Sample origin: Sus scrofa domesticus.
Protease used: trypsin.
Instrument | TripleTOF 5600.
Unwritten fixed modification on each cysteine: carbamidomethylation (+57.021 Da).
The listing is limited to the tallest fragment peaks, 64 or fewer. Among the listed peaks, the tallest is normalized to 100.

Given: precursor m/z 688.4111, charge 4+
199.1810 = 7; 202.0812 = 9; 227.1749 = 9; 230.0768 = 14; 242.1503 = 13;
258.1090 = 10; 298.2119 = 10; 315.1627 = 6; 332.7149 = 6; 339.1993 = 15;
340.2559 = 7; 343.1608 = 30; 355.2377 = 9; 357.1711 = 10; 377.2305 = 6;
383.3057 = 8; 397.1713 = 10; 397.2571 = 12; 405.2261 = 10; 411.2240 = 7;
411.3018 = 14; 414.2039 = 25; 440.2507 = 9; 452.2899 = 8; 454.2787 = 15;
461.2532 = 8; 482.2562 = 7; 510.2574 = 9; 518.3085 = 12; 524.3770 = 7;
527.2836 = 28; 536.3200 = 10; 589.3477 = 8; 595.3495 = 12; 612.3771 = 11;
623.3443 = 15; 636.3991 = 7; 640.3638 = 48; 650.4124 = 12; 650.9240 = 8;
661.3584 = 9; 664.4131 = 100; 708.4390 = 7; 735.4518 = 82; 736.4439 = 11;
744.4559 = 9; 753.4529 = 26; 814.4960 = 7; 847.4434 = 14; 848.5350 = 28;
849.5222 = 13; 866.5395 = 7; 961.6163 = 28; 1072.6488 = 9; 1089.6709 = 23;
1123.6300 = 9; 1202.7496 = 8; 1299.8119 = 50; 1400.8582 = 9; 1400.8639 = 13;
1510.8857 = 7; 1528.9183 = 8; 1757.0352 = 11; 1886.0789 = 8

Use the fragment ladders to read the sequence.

From precursor m/z 688.4111 and charge 4+, the neutral mass comes to 2749.615 Da.

Reading from the C-terminal end, the y series starts at water plus a proton (19.018):
y 397.2571: +378.2393 = a gap of unknown composition
y 454.2787: +57.0216 = G
y 664.4131: +210.1344 = maybe L/I + P; order not shown
y 735.4518: +71.0387 = A
y 848.5350: +113.0832 = L/I
y 961.6163: +113.0813 = L/I
y 1089.6709: +128.0546 = Q
y 1202.7496: +113.0787 = L/I
y 1299.8119: +97.0623 = P
y 1400.8639: +101.0520 = T
y 1528.9183: +128.0544 = Q
y 1757.0352: +228.1169 = maybe D + L/I, or E + V; order not shown
Whole peptide (MH+) minus the last y ion: 993.59 = a gap of unknown composition

Stepping through the b ions from the N-terminus, beginning from a proton (1.007):
b2 230.0768: +229.0695 = maybe D + N; order not shown
b3 343.1608: +113.0840 = L/I
b4 414.2039: +71.0431 = A
b5 527.2836: +113.0797 = L/I
b6 640.3638: +113.0802 = L/I
b7 753.4529: +113.0891 = L/I
b8 866.5395: +113.0866 = L/I
b10 1123.6300: +257.0905 = maybe C(+57.02) + P, or E + Q; order not shown

Across the two ladders, b 866.5395 to the complement of y 1757.0352: 128.06 = Q
Across the two ladders, b 1123.6300 to the complement of y 1757.0352: 129.04 = E
Across the two ladders, b 1123.6300 to the complement of y 1528.9183: 99.08 = V

These steps get as far as [229.0695]LALLLLQEVQTPLQLLA[210.1344]G[378.2393], leaving the gaps open. Leu and Ile weigh the same, so both are written L.

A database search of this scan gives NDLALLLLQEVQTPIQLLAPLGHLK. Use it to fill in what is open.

229.0695: ND, 229.070 by calculation
210.1344: PL, 210.137 by calculation
378.2393: HLK, 378.238 by calculation
Whole peptide: calculated 2749.611 Da, measured 2749.615.

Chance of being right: 0.99
Ions assigned: y3 (397.2571) | y4 (454.2787) | y6 (664.4131) | y6 2+ (332.7149) | y7 (735.4518) | y8 (848.5350) | y9 (961.6163) | y10 (1089.6709) | y11 (1202.7496) | y12 (1299.8119) | y12 2+ (650.4124) | y13 (1400.8639) | y14 (1528.9183) | y15 2+ (814.4960) | y16 (1757.0352) | b2 (230.0768) | b3 (343.1608) | b4 (414.2039) | b5 (527.2836) | b6 (640.3638) | b7 (753.4529) | b8 (866.5395) | b10 (1123.6300) | y10-NH3 (1072.6488) | y14-H2O (1510.8857) | b4-NH3 (397.1713) | b5-NH3 (510.2574) | b6-NH3 (623.3443) | b8-NH3 (849.5222) | b17-NH3 (1886.0789) | a2 (202.0812) | a3 (315.1627) | int(LL-CO) (199.1810) | int(LL) (227.1749) | int(LQ) (242.1503) | int(QE) (258.1090) | int(LAL) (298.2119) | int(PLGH) (405.2261) | int(QTPI) (440.2507) | int(PIQL) (452.2899) | int(PLGHL) (518.3085)